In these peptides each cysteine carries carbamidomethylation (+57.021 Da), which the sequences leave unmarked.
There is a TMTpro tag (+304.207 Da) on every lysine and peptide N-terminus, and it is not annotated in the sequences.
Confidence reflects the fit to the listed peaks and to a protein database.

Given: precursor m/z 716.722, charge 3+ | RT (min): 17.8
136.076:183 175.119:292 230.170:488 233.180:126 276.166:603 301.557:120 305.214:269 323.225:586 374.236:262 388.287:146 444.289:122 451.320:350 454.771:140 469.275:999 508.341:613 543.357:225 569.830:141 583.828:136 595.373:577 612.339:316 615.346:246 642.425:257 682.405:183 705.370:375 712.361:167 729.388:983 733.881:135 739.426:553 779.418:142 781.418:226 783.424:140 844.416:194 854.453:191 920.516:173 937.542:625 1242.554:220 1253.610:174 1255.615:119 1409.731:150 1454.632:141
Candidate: RVVYDTQGADGSSGK, 0.99
Explained intensity: 52%
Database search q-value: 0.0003
Observed mass: 2147.144 Da
Order taken from the database: R1-D5, T6-Q7
Marked peaks:
451.32: y1+
508.34: y2+
595.37: y3+
682.41: y4+
739.43: y5+
854.45: y6+
937.54: b5+
469.28: b5++
583.83: b7++
612.34: b8++
1409.73: b10+
705.37: b10++
733.88: b11++
543.36: b2-NH3+
642.43: b3-NH3+
920.52: b5-NH3+
136.08: immonium Y
305.21: tag ion

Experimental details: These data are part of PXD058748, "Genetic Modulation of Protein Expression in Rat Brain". Species of origin: Rattus norvegicus. Recorded for this sample: material: whole brain. The digestion used trypsin. The peptide ions were fragmented by HCD; the mass spectrometer was Orbitrap Fusion.